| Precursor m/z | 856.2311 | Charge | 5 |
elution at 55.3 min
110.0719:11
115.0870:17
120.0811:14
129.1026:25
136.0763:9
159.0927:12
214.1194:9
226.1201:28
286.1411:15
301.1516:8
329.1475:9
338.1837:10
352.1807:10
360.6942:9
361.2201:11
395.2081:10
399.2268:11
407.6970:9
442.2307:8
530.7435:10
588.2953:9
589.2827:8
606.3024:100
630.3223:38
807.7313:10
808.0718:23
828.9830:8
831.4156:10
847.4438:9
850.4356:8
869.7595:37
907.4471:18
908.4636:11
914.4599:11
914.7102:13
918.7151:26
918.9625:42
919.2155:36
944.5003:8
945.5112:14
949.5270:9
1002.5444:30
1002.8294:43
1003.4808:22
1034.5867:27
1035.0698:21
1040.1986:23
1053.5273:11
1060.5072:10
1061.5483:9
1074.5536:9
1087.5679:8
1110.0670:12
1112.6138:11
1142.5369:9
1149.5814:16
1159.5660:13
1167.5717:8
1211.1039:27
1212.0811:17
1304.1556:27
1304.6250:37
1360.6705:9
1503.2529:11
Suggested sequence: HSIGPNPQN[Deamidated]GGVIGDLLWSDLSMEWRDTLSELKPGDVSR
Chance of being right: 0.85
Other possibilities: something unlisted (confidence 0.15)
Calculated monoisotopic mass: 4276.0859 Da
Matched intensity: 51%
Bonds covered: 18 of 38
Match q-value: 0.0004
From protein: Peptidyl-prolyl cis-trans isomerase domain protein (DVU_1901, Q72AT9)
Location: 249-287
Protein's organism: Nitratidesulfovibrio vulgaris
Precursor neutral mass: 4276.119 Da
Order not shown by the fragments: H1-I3, P5-N6, N9-G11, G14-L16, S22-M23, E24-L29, S30-K33, P34-D36, V37-R39
Fragment annotation: immonium H at 110.0719, immonium W at 159.0927, internal-GGV at 214.1194, internal-PQ at 226.1201, internal-IGD at 286.1411, internal-N[Deamidated]GGV at 329.1475, b(3) at 338.1837, b(7)^2 at 352.1807, y(3) at 361.2201, b(4) at 395.2081, internal-IGDL at 399.2268, b(8)-NH3^2 at 407.6970, b(11)^2 at 530.7435, b(6)-H2O at 588.2953, b(6)-NH3 at 589.2827, b(6) at 606.3024, y(6) at 630.3223, y(21)^3 at 807.7313, y(21)^3 isotope at 808.0718, b(8) at 831.4156, y(22)^3 at 869.7595, y(23)^3 at 907.4471, y(16)^2 at 944.5003, y(27)^3 at 1040.1986, y(18)^2 at 1053.5273, y(10) at 1087.5679, y(19)^2 at 1110.0670, b(12)-NH3 at 1142.5369, y(31)^3 at 1149.5814, b(12) at 1159.5660, y(20)^2 at 1167.5717, y(21)^2 at 1211.1039, y(23)^2 at 1360.6705, y(26)^2 at 1503.2529

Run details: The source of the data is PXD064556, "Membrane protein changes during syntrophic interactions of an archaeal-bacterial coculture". Organisms in this study: Nitratidesulfovibrio vulgaris str. Hildenborough and Methanococcus maripaludis S2. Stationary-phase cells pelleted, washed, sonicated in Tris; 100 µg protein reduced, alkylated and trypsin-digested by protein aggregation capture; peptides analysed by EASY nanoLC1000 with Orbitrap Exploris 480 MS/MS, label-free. The sample: material: whole cells; medium: CCMA medium, anaerobic, 37 °C; time: stationary phase. The digesting enzyme was trypsin. Setup: Orbitrap Exploris 480, HCD.